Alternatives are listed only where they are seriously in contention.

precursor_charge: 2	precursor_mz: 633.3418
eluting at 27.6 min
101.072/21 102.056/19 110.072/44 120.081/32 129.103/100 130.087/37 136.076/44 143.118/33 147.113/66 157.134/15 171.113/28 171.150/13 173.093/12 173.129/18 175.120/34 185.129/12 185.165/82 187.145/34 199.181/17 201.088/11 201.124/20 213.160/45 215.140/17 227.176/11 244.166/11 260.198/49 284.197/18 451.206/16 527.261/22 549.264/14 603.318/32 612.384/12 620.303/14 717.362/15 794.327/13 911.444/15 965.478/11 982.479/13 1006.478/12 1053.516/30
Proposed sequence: LVAAGHNPMDIK (confidence 0.70); alternatively LVAAGHNPMDLK (confidence 0.25)
These differ only by I and L, which have the same mass.
Measured neutral mass: 1264.669 Da
Ions assigned for the first candidate: 110.07 is imm(H) | 129.10 is y1-H2O | 130.09 is y1-NH3 | 143.12 is internal VA-CO | 147.11 is y1 | 171.11 is internal VA | 185.17 is a2 | 213.16 is b2 | 260.20 is y2 | 284.20 is b3 | 527.26 is y10²⁺ | 603.32 is y5 | 717.36 is y6 | 911.44 is y8 | 982.48 is y9 | 1006.48 is b10 | 1053.52 is y10

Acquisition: Proteins were subjected to digestion with trypsin. Acquisition details: instrument Q Exactive HF, fragmentation HCD.